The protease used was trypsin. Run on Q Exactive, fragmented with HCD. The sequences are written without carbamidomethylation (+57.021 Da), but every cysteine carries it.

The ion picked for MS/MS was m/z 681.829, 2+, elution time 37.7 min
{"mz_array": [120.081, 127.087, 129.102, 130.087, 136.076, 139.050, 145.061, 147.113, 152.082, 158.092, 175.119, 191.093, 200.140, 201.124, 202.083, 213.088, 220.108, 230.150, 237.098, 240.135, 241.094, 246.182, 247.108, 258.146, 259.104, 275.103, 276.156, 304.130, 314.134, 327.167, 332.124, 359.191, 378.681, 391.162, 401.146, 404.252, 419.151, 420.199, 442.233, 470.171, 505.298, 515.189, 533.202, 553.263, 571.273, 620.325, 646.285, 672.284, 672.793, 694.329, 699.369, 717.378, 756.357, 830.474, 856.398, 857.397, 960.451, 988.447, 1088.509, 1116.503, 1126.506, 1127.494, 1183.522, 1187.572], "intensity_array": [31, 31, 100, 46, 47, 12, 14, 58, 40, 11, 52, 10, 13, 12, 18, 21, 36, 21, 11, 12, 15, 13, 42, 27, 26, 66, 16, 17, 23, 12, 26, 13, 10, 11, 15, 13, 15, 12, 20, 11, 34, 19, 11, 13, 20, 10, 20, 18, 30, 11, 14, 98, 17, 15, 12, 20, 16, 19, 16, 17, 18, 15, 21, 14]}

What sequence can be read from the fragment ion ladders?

From precursor m/z 681.829 and charge 2+, the neutral mass comes to 1361.643 Da.

Start at 19.018 (water plus a proton) and follow the y series from the C-terminus:
y1 147.113: +128.095 = K
y2 276.156: +129.043 = E
y3 404.252: +128.096 = K
y4 505.298: +101.046 = T
y5 620.325: +115.027 = D
y6 717.378: +97.053 = P
y7 830.474: +113.096 = L/I
MH+ minus the last y ion: 532.18 = an unresolved gap

Reading the b ions from the N-terminus, with a proton (1.007) as the start:
b? 275.103: +274.096 = an unresolved gap
b? 332.124: +57.021 = G
b? 419.151: +87.027 = S
b? 533.202: +114.051 = N
b? 646.285: +113.083 = L/I

Result: [gap 274.096]GSNLPDTKEK, incomplete where a mass is shown. Any L could be I.

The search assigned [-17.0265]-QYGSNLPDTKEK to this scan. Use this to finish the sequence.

274.096 Da is [-17.0265]-QY, whose residues add up to 274.095.
Peptide mass: 1361.646 Da (calculated).

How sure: confident
Ions assigned:
  129.102 y1-H2O
  717.378 y6
  275.103 b2
  147.113 y1
  136.076 imm(Y)
  130.087 y1-NH3
  247.108 a2
  505.298 y4
  258.146 y2-H2O
  259.104 GSN internal
  332.124 b3
  314.134 PDT internal
  230.150 TK internal
  213.088 PD internal
  646.285 b6
  442.233 PDTK internal
  571.273 PDTKE internal
  515.189 b5-H2O
  202.083 SN internal
  304.130 a3
  276.156 y2
  241.094 GSN-H2O internal
  830.474 y7
  419.151 b4
  401.146 b4-H2O
  145.061 GS internal
  699.369 y6-H2O
  359.191 y6²⁺
  404.252 y3
  533.202 b5
  391.162 a4
  620.325 y5